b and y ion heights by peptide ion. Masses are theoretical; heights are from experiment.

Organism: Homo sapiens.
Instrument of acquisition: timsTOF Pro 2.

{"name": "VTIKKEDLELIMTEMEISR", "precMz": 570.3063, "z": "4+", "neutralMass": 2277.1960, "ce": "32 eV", "x": [262.151, 375.235, 407.737, 433.208, 442.302, 504.278, 528.800, 570.397, 585.342, 635.318, 641.884, 707.405, 764.361, 814.467, 865.408, 996.449, 1056.594, 1169.678, 1282.762, 1413.802], "ab": [38, 45, 70, 55, 25, 100, 21, 23, 66, 100, 43, 40, 55, 27, 40, 32, 27, 5, 6, 30], "annotation": ["y(2)", "y(3)", "b(7) 2+", "y(7) 2+", "b(4)", "y(4)", "b(9) 2+", "b(5)", "b(10) 2+", "y(5)", "b(11) 2+", "b(12) 2+", "y(6)", "b(7)", "y(7)", "y(8)", "b(9)", "b(10)", "b(11)", "b(12)"]}

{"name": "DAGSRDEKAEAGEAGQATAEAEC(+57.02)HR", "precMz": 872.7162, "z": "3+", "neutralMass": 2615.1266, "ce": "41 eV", "x": [522.730, 658.789, 672.288, 822.366, 872.368, 872.890, 908.409, 1044.453, 1300.570], "ab": [87, 87, 75, 82, 11, 100, 79, 54, 53], "annotation": ["y(9) 2+", "b(13) 2+", "y(5)", "b(17) 2+", "y(7)", "b(18) 2+", "b(19) 2+", "y(9)", "y(12)"]}

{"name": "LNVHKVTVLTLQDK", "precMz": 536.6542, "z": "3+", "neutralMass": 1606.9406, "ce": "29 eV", "x": [228.134, 296.682, 359.211, 390.198, 396.740, 446.274, 464.262, 502.816, 503.282, 572.850, 592.357, 604.330, 609.882, 641.380, 691.425, 717.414, 731.425, 747.936, 792.473, 816.483, 891.541, 917.530, 1004.625, 1016.599, 1281.753], "ab": [27, 49, 30, 56, 41, 63, 31, 54, 40, 67, 24, 100, 50, 63, 39, 39, 42, 73, 27, 38, 7, 40, 17, 51, 5], "annotation": ["b(2)", "b(5) 2+", "y(6) 2+", "y(3)", "b(7) 2+", "b(8) 2+", "b(4)", "b(9) 2+", "y(4)", "y(10) 2+", "b(5)", "y(5)", "b(11) 2+", "y(11) 2+", "b(6)", "y(6)", "b(13) 2+", "y(13) 2+", "b(7)", "y(7)", "b(8)", "y(8)", "b(9)", "y(9)", "y(11)"]}

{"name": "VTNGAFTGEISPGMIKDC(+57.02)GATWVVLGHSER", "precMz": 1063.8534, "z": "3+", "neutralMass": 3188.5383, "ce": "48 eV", "x": [304.162, 372.188, 391.194, 443.225, 528.253, 585.274, 590.293, 698.358, 748.362, 797.426, 857.920, 859.925, 877.405, 896.495, 990.489, 1057.020, 1077.521, 1082.574, 1100.536, 1157.078, 1197.067, 1221.599, 1250.110, 1254.659, 1300.633, 1303.143, 1311.680, 1374.168, 1438.197, 1443.699, 1495.218, 1545.742], "ab": [54, 66, 41, 35, 28, 67, 54, 37, 28, 100, 43, 45, 47, 28, 41, 49, 24, 22, 19, 33, 60, 51, 39, 38, 55, 31, 13, 41, 36, 27, 46, 31], "annotation": ["y(2)", "b(4)", "y(3)", "b(5)", "y(4)", "y(5)", "b(6)", "y(6)", "b(8)", "y(7)", "y(15) 2+", "b(17) 2+", "b(9)", "y(8)", "b(10)", "y(19) 2+", "b(11)", "y(9)", "y(20) 2+", "y(21) 2+", "b(23) 2+", "y(22) 2+", "y(23) 2+", "y(11)", "y(24) 2+", "b(25) 2+", "y(12)", "y(25) 2+", "y(27) 2+", "b(28) 2+", "y(28) 2+", "y(29) 2+"]}

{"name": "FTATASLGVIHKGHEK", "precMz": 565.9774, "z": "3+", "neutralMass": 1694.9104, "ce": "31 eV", "x": [249.123, 276.155, 320.160, 421.208, 470.236, 502.785, 559.327, 598.331, 602.844, 638.362, 642.359, 688.886, 724.404, 735.390, 774.928, 775.410, 848.451, 848.474, 947.542, 1004.564, 1117.648, 1204.680, 1275.717], "ab": [48, 30, 48, 37, 40, 48, 57, 41, 71, 47, 40, 88, 100, 33, 30, 66, 50, 32, 41, 30, 46, 56, 40], "annotation": ["b(2)", "y(2)", "b(3)", "b(4)", "y(4)", "y(9) 2+", "y(10) 2+", "y(5)", "y(11) 2+", "y(12) 2+", "b(13) 2+", "y(13) 2+", "y(14) 2+", "y(6)", "y(15) 2+", "b(15) 2+", "b(9)", "y(7)", "y(8)", "y(9)", "y(10)", "y(11)", "y(12)"]}

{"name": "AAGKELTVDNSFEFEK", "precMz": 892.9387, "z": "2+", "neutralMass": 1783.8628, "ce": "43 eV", "x": [423.224, 457.241, 570.325, 770.441, 999.511, 1015.437, 1086.543, 1114.505, 1215.553, 1362.654], "ab": [98, 70, 95, 79, 64, 100, 89, 78, 36, 31], "annotation": ["y(3)", "b(5)", "b(6)", "b(8)", "b(10)", "y(8)", "b(11)", "y(9)", "y(10)", "b(13)"]}

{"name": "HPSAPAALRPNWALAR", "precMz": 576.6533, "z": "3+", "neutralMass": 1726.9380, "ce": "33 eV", "x": [235.119, 393.188, 584.341, 619.859, 632.315, 668.386, 703.904, 730.399, 747.420, 795.947, 827.452], "ab": [23, 46, 31, 65, 28, 71, 59, 36, 36, 100, 43], "annotation": ["b(2)", "b(4)", "y(10) 2+", "y(11) 2+", "b(7)", "y(12) 2+", "y(13) 2+", "y(6)", "y(14) 2+", "y(15) 2+", "y(7)"]}

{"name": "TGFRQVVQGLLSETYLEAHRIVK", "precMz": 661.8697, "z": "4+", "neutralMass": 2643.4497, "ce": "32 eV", "x": [679.875, 689.373, 723.391, 779.933, 788.441, 852.505, 864.986, 916.500, 929.015, 973.521, 978.549, 1086.605, 1229.700], "ab": [91, 64, 80, 91, 59, 76, 73, 48, 100, 46, 73, 23, 66], "annotation": ["y(11) 2+", "b(6)", "y(12) 2+", "y(13) 2+", "b(7)", "y(7)", "y(15) 2+", "b(8)", "y(16) 2+", "b(9)", "y(17) 2+", "b(10)", "y(10)"]}

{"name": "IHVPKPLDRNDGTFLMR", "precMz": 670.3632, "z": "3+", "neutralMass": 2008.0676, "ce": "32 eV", "x": [251.150, 350.219, 528.819, 555.280, 585.841, 643.354, 667.360, 717.862, 724.381, 781.909, 830.435, 879.970, 1109.552], "ab": [21, 59, 40, 46, 30, 42, 20, 58, 35, 27, 100, 42, 20], "annotation": ["b(2)", "b(3)", "b(9) 2+", "y(9) 2+", "b(10) 2+", "b(11) 2+", "y(5)", "y(12) 2+", "y(6)", "y(13) 2+", "y(14) 2+", "y(15) 2+", "y(9)"]}

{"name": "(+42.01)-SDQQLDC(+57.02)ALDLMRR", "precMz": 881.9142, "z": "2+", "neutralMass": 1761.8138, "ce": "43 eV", "x": [373.135, 501.194, 575.345, 614.278, 690.372, 729.305, 874.493, 1034.523, 1149.550, 1588.709], "ab": [53, 100, 89, 70, 28, 49, 43, 69, 59, 71], "annotation": ["b(3)", "b(4)", "y(4)", "b(5)", "y(5)", "b(6)", "y(7)", "y(8)", "y(9)", "b(13)"]}

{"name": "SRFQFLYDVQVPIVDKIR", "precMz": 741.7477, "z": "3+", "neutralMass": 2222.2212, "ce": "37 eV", "x": [420.769, 470.303, 519.267, 531.325, 578.793, 630.393, 666.336, 743.477, 779.420, 840.530, 939.599, 1057.510, 1067.657, 1156.579, 1166.726, 1284.637], "ab": [74, 20, 44, 100, 52, 32, 44, 61, 36, 77, 23, 53, 24, 41, 23, 32], "annotation": ["y(7) 2+", "y(8) 2+", "b(4)", "y(4)", "b(9) 2+", "y(5)", "b(5)", "y(6)", "b(6)", "y(7)", "y(8)", "b(8)", "y(9)", "b(9)", "y(10)", "b(10)"]}

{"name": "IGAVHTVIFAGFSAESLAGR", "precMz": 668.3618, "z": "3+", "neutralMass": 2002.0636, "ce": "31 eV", "x": [416.262, 469.241, 503.294, 505.295, 533.270, 607.340, 632.336, 678.393, 686.375, 703.373, 750.896, 790.405, 791.477, 937.474, 938.546, 994.495, 1009.583, 1065.532, 1066.604, 1212.601, 1213.673], "ab": [49, 100, 37, 64, 71, 39, 31, 46, 61, 34, 54, 73, 47, 37, 7, 27, 31, 25, 38, 16, 34], "annotation": ["y(4)", "y(9) 2+", "y(5)", "b(10) 2+", "y(11) 2+", "b(12) 2+", "y(6)", "b(7)", "b(14) 2+", "y(7)", "b(15) 2+", "y(8)", "b(8)", "y(9)", "b(9)", "y(10)", "b(10)", "y(11)", "b(11)", "y(12)", "b(12)"]}

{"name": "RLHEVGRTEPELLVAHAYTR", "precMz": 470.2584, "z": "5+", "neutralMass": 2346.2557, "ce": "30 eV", "x": [270.192, 276.167, 324.167, 346.696, 359.685, 407.251, 424.746, 439.230, 465.761, 510.267, 522.303, 536.294, 539.791, 635.351, 635.362, 647.326, 652.839, 692.384, 709.381, 718.363, 765.923, 815.457, 817.432, 930.516, 1036.555, 1043.600, 1172.642], "ab": [20, 20, 56, 28, 7, 31, 43, 39, 41, 34, 32, 29, 44, 28, 23, 80, 100, 20, 23, 59, 38, 28, 31, 18, 23, 14, 9], "annotation": ["b(2)", "y(2)", "y(5) 2+", "b(6) 2+", "y(6) 2+", "b(3)", "b(7) 2+", "y(3)", "y(8) 2+", "y(4)", "y(9) 2+", "b(4)", "b(9) 2+", "y(11) 2+", "b(5)", "y(5)", "b(11) 2+", "b(6)", "b(12) 2+", "y(6)", "b(13) 2+", "b(14) 2+", "y(7)", "y(8)", "b(18) 2+", "y(9)", "y(10)"]}